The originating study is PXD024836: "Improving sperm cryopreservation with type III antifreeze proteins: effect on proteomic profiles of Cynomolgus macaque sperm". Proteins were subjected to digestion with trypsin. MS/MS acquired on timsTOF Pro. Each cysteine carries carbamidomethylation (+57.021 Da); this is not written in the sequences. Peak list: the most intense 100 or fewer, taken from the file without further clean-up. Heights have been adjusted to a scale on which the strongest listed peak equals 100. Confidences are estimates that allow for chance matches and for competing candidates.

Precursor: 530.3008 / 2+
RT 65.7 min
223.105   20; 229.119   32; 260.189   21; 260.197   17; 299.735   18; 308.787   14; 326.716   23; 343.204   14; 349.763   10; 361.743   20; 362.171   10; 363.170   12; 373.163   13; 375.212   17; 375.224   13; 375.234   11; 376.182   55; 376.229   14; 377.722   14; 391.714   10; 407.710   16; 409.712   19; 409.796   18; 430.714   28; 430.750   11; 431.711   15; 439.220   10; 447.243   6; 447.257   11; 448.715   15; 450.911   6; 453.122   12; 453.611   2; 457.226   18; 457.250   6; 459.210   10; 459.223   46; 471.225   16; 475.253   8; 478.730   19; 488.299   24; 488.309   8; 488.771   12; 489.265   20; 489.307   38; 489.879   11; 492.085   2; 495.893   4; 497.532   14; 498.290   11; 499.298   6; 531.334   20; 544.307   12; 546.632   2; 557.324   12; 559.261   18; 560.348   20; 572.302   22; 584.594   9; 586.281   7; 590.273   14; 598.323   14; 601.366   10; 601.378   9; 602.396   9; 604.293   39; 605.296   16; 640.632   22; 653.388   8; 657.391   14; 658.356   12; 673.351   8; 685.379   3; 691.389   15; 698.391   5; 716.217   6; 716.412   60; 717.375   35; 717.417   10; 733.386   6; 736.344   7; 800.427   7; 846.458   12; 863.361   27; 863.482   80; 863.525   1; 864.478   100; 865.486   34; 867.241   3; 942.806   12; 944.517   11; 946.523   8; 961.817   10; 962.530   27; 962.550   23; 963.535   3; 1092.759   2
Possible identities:
1) PVFDLLDLK | 0.99
Mods: none
Monoisotopic mass: 1058.6012 Da
Intensity explained: 21%
Cleavages seen: 7 of 8
Measured neutral mass: 1058.587 Da
Interpreted peaks: y2+ at 260.197, y3+ at 375.224, b4+ at 459.223, y4+ at 488.309, a5+ at 544.307, b5+ at 572.302, y5+ at 601.378, a6+ at 657.391, b6+ at 685.379, y6+ at 716.412, y6+ iso1 at 717.417, b7+ at 800.427, y7-NH3+ at 846.458, y7+ at 863.482, y8+ at 962.550